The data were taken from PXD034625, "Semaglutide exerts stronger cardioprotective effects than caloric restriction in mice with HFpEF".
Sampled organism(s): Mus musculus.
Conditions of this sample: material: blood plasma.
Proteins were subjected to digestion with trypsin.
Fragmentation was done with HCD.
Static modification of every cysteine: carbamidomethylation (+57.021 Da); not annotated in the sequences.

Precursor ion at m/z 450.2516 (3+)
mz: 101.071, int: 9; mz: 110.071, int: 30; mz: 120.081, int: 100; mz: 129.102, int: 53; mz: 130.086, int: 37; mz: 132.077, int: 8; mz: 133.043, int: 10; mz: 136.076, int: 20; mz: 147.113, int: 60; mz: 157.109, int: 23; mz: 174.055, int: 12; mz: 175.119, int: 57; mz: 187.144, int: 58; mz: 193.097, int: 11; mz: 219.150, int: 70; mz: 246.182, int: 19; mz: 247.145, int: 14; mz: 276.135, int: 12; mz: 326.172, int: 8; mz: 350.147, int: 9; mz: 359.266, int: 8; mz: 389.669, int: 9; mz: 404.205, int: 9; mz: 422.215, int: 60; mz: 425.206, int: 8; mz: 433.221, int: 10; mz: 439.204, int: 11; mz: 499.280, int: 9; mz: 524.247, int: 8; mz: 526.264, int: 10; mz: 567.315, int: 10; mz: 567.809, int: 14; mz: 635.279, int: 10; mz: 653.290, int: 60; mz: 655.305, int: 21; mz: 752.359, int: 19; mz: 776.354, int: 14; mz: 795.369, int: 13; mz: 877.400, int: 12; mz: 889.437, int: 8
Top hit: TLHHECVILVK
Posterior probability: 99%
Alternative assignments: none close
Modifications: only the fixed ones | Molecular formula: C60H101N17O16S | Mass error: -0.2 ppm | Share of listed intensity explained: 35% | Organism: Mus musculus | Stretches of unproven order: T1-L2, H4-C6
Ion assignments: 110.071 = immonium H | 129.102 = y1-H2O | 130.086 = y1-NH3 | 133.043 = immonium C(cam) | 147.113 = y1 | 187.144 = a2 | 246.182 = y2 | 359.266 = y3 | 389.669 = b6²⁺ | 439.204 = b7²⁺ | 499.280 = y8²⁺ | 567.809 = y9²⁺ | 877.400 = b7